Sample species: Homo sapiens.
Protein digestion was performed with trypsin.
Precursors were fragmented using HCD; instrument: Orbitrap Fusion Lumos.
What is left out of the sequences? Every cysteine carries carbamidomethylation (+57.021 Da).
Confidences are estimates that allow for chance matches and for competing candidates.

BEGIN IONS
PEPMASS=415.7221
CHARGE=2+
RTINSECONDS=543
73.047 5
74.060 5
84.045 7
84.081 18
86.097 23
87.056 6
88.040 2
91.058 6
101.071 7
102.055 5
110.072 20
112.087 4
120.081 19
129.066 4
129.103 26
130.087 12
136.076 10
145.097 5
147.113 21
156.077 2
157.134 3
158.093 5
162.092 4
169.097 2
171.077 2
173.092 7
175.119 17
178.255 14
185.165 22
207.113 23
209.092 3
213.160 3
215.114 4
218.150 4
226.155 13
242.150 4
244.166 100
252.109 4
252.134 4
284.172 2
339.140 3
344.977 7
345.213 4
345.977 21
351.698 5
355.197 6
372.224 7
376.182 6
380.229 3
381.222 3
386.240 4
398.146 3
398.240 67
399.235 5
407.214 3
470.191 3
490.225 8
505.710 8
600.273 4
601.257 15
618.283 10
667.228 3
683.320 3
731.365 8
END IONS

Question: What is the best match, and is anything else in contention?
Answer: VLQNGGDK, high, 99%

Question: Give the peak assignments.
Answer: imm. Q-NH3 = 84.045, imm. K-NH3 = 84.081, imm. L/I = 86.097, imm. N = 87.056, imm. D = 88.040, imm. Q = 101.071, y1-H2O = 129.103, y1-NH3 = 130.087, y1 = 147.113, a2 = 185.165, b2 = 213.160, y4 = 376.182, y5 = 490.225, y6-H2O = 600.273, y6-NH3 = 601.257, y6 = 618.283, y7 = 731.365

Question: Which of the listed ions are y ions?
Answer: y1, y4, y5, y6 and y7.

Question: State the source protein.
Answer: Stearoyl-CoA desaturase (SCD, O00767), residues 27 to 34.